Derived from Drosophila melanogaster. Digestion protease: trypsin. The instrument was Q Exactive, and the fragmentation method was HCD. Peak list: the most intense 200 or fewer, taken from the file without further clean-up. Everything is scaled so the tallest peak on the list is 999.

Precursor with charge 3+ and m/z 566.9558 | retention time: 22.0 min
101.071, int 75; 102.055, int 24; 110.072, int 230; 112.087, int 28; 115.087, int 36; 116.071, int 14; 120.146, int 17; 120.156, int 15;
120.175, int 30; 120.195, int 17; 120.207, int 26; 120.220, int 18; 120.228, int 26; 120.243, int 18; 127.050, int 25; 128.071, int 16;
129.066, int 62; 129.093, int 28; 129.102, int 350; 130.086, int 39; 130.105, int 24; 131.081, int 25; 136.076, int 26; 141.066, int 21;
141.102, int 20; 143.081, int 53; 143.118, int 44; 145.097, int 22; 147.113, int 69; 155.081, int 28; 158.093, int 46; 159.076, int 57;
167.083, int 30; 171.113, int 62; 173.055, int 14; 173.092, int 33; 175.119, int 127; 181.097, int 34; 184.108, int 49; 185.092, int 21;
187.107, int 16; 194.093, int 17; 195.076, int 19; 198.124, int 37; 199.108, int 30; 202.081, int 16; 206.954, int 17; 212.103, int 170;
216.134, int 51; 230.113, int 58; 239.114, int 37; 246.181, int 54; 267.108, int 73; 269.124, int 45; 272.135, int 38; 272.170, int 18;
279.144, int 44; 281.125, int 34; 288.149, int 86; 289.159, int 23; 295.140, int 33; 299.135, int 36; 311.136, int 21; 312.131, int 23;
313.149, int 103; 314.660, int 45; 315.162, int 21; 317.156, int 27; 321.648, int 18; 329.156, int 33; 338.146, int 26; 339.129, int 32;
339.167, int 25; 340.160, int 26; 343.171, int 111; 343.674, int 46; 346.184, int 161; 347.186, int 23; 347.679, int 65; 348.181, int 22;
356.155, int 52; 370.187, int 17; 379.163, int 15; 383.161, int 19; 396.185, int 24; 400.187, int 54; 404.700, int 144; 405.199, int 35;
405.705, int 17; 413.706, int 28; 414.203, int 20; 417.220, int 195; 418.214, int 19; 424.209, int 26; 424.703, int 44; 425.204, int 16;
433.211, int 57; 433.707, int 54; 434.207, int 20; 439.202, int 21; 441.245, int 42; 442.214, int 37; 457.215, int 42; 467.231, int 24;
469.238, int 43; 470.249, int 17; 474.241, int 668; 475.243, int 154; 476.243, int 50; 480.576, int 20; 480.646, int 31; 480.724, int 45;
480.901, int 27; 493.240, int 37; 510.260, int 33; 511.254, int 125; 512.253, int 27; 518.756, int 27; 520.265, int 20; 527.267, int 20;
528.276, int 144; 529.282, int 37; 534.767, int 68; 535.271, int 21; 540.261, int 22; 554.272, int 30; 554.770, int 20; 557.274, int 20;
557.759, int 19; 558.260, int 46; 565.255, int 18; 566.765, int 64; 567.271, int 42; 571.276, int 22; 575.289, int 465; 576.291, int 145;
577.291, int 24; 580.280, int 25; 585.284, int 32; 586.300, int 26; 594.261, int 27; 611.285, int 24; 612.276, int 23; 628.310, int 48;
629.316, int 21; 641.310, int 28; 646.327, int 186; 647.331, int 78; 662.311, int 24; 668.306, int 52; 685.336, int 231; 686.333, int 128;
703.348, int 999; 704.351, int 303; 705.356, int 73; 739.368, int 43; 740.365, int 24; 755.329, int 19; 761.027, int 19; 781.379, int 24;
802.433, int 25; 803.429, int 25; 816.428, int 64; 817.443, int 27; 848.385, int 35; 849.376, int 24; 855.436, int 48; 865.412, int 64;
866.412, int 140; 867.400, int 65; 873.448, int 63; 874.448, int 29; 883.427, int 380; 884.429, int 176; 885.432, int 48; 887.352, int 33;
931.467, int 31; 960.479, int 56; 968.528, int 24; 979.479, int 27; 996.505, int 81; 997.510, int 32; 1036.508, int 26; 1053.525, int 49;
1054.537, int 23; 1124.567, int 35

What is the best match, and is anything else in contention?
KSPTNPNSGIGATGAGNR
Confidence: confident

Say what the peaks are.
y1 (175.119), y2 (289.159), y3 (346.184), y4 (417.220), y5 (474.241), y6 (575.289), y6^2 (288.149), y7 (646.327), y8 (703.348), y9 (816.428), y10 (873.448), y11 (960.479), y13^2 (586.300), b2 (216.134), b5 (528.276), b7 (739.368), b7^2 (370.187), b8^2 (413.706), b9 (883.427), b9^2 (442.214), b10 (996.505), b11 (1053.525), b11^2 (527.267), b12 (1124.567), y1-NH3 (158.093), y2-NH3 (272.135), y3-NH3 (329.156), y4-NH3 (400.187), y5-NH3 (457.215), y6-H2O (557.274), y6-NH3 (558.260), y6-H2O^2 (279.144), y7-H2O (628.310), y7-H2O^2 (314.660), y8-H2O (685.336), y8-H2O^2 (343.171), y10-H2O (855.436), b2-H2O (198.124), b2-NH3 (199.108), b5-H2O (510.260), b5-NH3 (511.254), b8-H2O^2 (404.700), b9-H2O (865.412), b9-NH3 (866.412), b9-H2O^2 (433.211), b9-NH3^2 (433.707), b10-NH3 (979.479), b11-NH3 (1036.508), b11-NH3^2 (518.756), b12-NH3^2 (554.272), int GA-CO (101.071), int GA (129.066), int TG-CO (131.081), int TG-H2O (141.066), int GI-CO (143.118), int AT-CO (145.097), int AT-H2O (155.081), int TG (159.076), int SP-H2O (167.083), int GI (171.113), int AT (173.092), int NP-CO (184.108), int SP (185.092), int NS (202.081), int NP (212.103), int GAT (230.113), int PNS-H2O (281.125), int PTN-H2O (295.140), int PNS (299.135), int PTN (313.149), int PNSG (356.155), int PNSGI (469.238), immonium R-NH3 (112.087), y7-H2O^2 M+1 (315.162), y8-H2O^2 M+1 (343.674), y3 M+1 (347.186), b8-H2O^2 M+1 (405.199), b8-H2O^2 M+2 (405.705), b8^2 M+1 (414.203), b9-NH3^2 M+1 (434.207), y5 M+1 (475.243), y5 M+2 (476.243), b5-NH3 M+1 (512.253), b5 M+1 (529.282), b12-NH3^2 M+1 (554.770), y6 M+1 (576.291), y6 M+2 (577.291), y7-H2O M+1 (629.316), y7 M+1 (647.331), y8-H2O M+1 (686.333), y8 M+1 (704.351), y8 M+2 (705.356), b7 M+1 (740.365), y10 M+1 (874.448), b9 M+1 (884.429), b9 M+2 (885.432), b10 M+1 (997.510), b11 M+1 (1054.537)

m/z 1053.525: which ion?
The m/z 1053.525 peak is b11, meaning the first 11 residues (KSPTNPNSGIG), charge 1+.

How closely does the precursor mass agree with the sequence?
The calculated value is m/z 566.9554, and the resulting error is +0.6 ppm.

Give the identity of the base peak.
The peak at m/z 703.348 is assigned to y8, which represents the last 8 residues (GATGAGNR), charge 1+.